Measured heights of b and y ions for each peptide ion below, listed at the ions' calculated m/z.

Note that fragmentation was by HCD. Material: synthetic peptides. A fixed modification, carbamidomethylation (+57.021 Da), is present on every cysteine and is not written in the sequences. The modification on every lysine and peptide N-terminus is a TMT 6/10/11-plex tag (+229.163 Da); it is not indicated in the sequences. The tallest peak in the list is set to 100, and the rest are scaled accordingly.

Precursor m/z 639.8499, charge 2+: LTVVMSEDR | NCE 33
175.119  100.0 = y(1)
290.146  65.0 = y(2)
343.254  39.0 = b(1)
444.302  21.0 = b(2)
506.221  9.0 = y(4)
543.370  25.0 = b(3)
637.261  8.0 = y(5)
642.439  39.0 = b(4)
736.329  14.0 = y(6)
773.479  22.0 = b(5)
835.398  11.0 = y(7)
860.511  10.0 = b(6)
936.445  36.0 = y(8)
989.554  22.0 = b(7)
1104.581  30.0 = b(8)

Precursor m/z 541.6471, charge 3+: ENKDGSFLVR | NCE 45
175.119  100.0 = y(1)
274.187  9.0 = y(2)
359.213  18.0 = b(1)
387.271  6.0 = y(3)
415.760  11.0 = b(3)^2
473.274  42.0 = b(4)^2
501.785  17.0 = b(5)^2
534.340  7.0 = y(4)
545.301  47.0 = b(6)^2
575.843  3.0 = y(8)^2
618.835  18.0 = b(7)^2
621.372  3.0 = y(5)
632.864  4.0 = y(9)^2
678.393  81.0 = y(6)
793.420  13.0 = y(7)
830.514  2.0 = b(3)
945.541  2.0 = b(4)
1089.594  3.0 = b(6)
1236.662  2.0 = b(7)

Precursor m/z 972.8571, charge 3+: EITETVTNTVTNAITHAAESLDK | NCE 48
359.213  89.0 = b(1)
376.276  100.0 = y(1)
472.297  49.0 = b(2)
491.303  25.0 = y(2)
573.345  40.0 = b(3)
600.825  8.0 = y(9)^2
604.387  10.0 = y(3)
691.419  16.0 = y(4)
702.387  71.0 = b(4)
803.435  79.0 = b(5)
820.461  8.0 = y(5)
891.498  13.0 = y(6)
902.503  28.0 = b(6)
962.536  11.0 = y(7)
1003.551  16.0 = b(7)
1099.594  6.0 = y(8)
1117.594  8.0 = b(8)
1200.642  6.0 = y(9)
1218.641  2.0 = b(9)

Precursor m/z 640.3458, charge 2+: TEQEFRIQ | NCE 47
147.076  65.4 = y(1)
260.160  25.6 = y(2)
331.218  43.6 = b(1)
416.262  15.4 = y(3)
460.260  100.0 = b(2)
510.769  11.5 = b(6)^2
563.330  39.7 = y(4)
588.319  100.0 = b(3)
692.373  7.7 = y(5)
717.362  79.5 = b(4)
820.431  14.1 = y(6)
864.430  28.2 = b(5)
949.474  7.7 = y(7)

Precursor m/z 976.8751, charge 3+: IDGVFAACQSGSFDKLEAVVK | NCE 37
343.254  36.0 = b(1)
376.276  91.0 = y(1)
458.281  100.0 = b(2)
475.344  45.0 = y(2)
515.303  55.0 = b(3)
574.413  22.0 = y(3)
614.371  69.0 = b(4)
622.921  49.0 = y(7)^2
645.450  31.0 = y(4)
680.434  4.0 = y(8)^2
753.968  6.0 = y(9)^2
761.440  60.0 = b(5)
774.492  26.0 = y(5)
797.484  5.0 = y(10)^2
825.995  5.0 = y(11)^2
832.477  53.0 = b(6)
869.511  10.0 = y(12)^2
887.576  18.0 = y(6)
903.514  36.0 = b(7)
933.540  7.0 = y(13)^2
1013.556  6.0 = y(14)^2
1021.524  13.0 = b(15)^2
1049.074  8.0 = y(15)^2
1063.544  11.0 = b(8)
1078.067  5.0 = b(16)^2
1084.593  7.0 = y(16)^2
1142.588  16.0 = b(17)^2
1158.127  9.0 = y(17)^2
1178.106  11.0 = b(18)^2
1191.603  11.0 = b(9)
1227.641  5.0 = b(19)^2
1236.172  6.0 = y(19)^2
1244.834  9.0 = y(7)
1277.175  2.0 = b(20)^2
1278.635  5.0 = b(10)
1293.686  4.0 = y(20)^2
1335.656  4.0 = b(11)
1359.861  4.0 = y(8)
1422.688  4.0 = b(12)
1650.983  3.0 = y(11)
1684.784  15.0 = b(14)
1738.015  3.0 = y(12)

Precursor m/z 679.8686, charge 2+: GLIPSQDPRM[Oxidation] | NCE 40
166.053  3.2 = y(1)
287.192  22.6 = b(1)
400.276  100.0 = b(2)
419.207  58.1 = y(3)
513.360  87.1 = b(3)
697.445  3.2 = b(5)
825.503  4.8 = b(6)
940.530  48.4 = b(7)

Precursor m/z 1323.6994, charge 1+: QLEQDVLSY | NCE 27
358.229  15.0 = b(1)
471.313  16.0 = b(2)
600.355  30.0 = b(3)
728.414  21.0 = b(4)
843.441  100.0 = b(5)
942.509  88.0 = b(6)
1055.593  87.0 = b(7)
1142.625  40.0 = b(8)

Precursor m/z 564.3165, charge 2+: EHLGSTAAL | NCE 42
132.102  11.0 = y(1)
203.139  9.0 = y(2)
333.692  71.0 = b(4)^2
359.213  20.0 = b(1)
377.208  19.0 = b(5)^2
427.732  5.0 = b(6)^2
496.272  100.0 = b(2)
609.356  16.0 = b(3)
666.377  21.0 = b(4)
753.409  6.0 = b(5)
854.457  2.0 = b(6)
925.494  1.0 = b(7)

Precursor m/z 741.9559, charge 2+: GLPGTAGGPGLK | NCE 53
287.192  100.0 = b(1)
376.276  17.0 = y(1)
400.276  24.0 = b(2)
489.360  3.0 = y(2)
497.328  1.0 = b(3)
546.381  3.0 = y(3)
554.350  4.0 = b(4)
643.434  5.0 = y(4)
655.398  2.0 = b(5)
700.456  2.0 = y(5)
757.477  2.0 = y(6)

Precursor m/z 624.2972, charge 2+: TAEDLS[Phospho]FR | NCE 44
175.119  100.0 = y(1)
322.187  24.0 = y(2)
331.218  33.0 = b(1)
402.255  27.0 = b(2)
531.298  32.0 = b(3)
646.325  86.0 = b(4)
759.409  5.0 = b(5)